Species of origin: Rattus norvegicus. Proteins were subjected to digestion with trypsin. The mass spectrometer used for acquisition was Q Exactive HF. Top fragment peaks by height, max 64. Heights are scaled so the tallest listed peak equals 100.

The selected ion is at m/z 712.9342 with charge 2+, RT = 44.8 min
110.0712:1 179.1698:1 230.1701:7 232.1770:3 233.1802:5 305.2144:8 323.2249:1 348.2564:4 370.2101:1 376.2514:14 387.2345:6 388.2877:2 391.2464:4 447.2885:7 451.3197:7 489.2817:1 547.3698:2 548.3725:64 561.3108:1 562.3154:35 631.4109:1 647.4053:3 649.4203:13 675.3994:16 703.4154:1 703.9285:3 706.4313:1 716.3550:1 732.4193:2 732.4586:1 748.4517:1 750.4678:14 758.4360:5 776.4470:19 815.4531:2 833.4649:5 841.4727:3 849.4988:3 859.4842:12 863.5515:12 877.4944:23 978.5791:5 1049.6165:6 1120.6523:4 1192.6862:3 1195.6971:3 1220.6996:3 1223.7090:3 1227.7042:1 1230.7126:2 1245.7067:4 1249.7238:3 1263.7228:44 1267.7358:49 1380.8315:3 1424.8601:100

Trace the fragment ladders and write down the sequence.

Precursor record: m/z 712.9342 | charge 2+ | neutral mass 1423.854 Da.

y ions: C-terminus first, starting mass water plus a proton (19.018):
y1 451.3197: +432.3019 = K(+304.21)
y2 548.3725: +97.0528 = P
y3 649.4203: +101.0478 = T
y4 750.4678: +101.0475 = T
y5 863.5515: +113.0837 = L/I
y6 978.5791: +115.0276 = D
y7 1049.6165: +71.0374 = A
Subtracting the last y ion from MH+: 375.24 = A with the terminal +304.21

For the b series, read from the N-terminus and start from a proton (1.007):
b1 376.2514: +375.2441 = A with the terminal +304.21
b2 447.2885: +71.0371 = A
b3 562.3154: +115.0269 = D
b4 675.3994: +113.0840 = L/I
b5 776.4470: +101.0476 = T
b6 877.4944: +101.0474 = T
End of the b ladder to MH+ - H2O: 529.36 = possibly K(+304.21) + P

Spectrum assigned to (tmtpro)-AADITTPK(tmtpro) (calc. 1423.853 Da). Caveat: nothing in these steps tells L from I.

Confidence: secure
Annotation:
305.2144,cleaved tag
348.2564,a1
376.2514,b1
447.2885,b2
451.3197,y1
548.3725,y2
562.3154,b3
631.4109,y3-H2O
647.4053,a4
649.4203,y3
675.3994,b4
703.9285,parent-H2O++
732.4586,y4-H2O
748.4517,a5
750.4678,y4
758.4360,b5-H2O
776.4470,b5
849.4988,a6
859.4842,b6-H2O
863.5515,y5
877.4944,b6
978.5791,y6
1049.6165,y7
1424.8601,parent